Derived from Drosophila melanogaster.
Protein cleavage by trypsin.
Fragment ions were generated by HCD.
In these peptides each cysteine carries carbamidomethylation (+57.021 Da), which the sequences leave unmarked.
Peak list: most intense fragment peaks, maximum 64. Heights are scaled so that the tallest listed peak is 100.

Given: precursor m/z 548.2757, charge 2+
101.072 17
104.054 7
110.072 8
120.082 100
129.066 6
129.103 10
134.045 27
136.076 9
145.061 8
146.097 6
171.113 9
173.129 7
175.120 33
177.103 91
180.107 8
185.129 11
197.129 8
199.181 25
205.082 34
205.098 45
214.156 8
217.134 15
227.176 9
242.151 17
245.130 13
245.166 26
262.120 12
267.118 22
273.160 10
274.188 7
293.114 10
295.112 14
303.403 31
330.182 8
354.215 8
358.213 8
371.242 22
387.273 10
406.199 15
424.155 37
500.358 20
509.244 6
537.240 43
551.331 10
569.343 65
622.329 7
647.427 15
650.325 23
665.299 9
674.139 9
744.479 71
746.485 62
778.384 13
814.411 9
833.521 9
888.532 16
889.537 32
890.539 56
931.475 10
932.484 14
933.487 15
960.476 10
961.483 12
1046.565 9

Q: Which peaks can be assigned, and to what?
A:
  134.045 y1
  205.082 y2
  295.112 b2
  424.155 b3
  537.240 b4
  650.325 b5
  778.384 b6
  267.118 a2
  509.244 a4
  622.329 a5
  101.072 imm Q
  104.054 imm M
  136.076 imm Y

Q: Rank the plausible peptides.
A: MYELIQIAD (confident)

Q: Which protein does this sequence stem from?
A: GM14349p (anon-WO0153538.36, Q9VAC1), residues 447 to 455.